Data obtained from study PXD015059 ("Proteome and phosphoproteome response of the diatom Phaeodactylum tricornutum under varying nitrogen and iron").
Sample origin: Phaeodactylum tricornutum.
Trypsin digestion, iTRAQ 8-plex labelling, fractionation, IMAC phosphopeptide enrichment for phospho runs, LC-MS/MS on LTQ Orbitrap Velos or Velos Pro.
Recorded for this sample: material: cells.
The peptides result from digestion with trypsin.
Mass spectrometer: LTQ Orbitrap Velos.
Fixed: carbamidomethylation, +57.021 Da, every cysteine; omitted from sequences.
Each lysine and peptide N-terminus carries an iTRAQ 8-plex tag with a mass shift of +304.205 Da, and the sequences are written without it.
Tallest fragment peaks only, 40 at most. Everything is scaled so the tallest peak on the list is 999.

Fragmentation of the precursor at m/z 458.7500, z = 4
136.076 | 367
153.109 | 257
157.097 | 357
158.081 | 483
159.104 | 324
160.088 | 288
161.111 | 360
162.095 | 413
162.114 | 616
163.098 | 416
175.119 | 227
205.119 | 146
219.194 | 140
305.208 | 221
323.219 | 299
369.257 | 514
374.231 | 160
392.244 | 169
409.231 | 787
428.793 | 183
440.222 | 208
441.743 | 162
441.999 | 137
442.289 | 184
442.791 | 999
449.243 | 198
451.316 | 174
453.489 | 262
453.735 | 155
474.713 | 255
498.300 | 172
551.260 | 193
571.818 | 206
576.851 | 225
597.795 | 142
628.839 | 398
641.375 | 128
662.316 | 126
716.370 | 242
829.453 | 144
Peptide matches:
1) KFPGGGEQTM[Oxidation]R (confidence 95%)
Chemical formula: C65[13C]14H130N22[15N]2O23S | Calculated mass: 1830.9872 Da | Matched intensity: 23% | Source protein: MHD domain-containing protein (PTTT1_LOCUS54136, A0A8J9X9E1) | Location: 285-295 | Neutral mass: 1830.971 Da | Order not shown by the fragments: P3-G6, Q8-M10
Peak assignments: 175.12 y1, 369.26 b1^2, 442.79 b2^2, 474.71 y9^2, 551.26 y4, 576.85 b6^2, 641.38 b7^2, 829.45 b10^2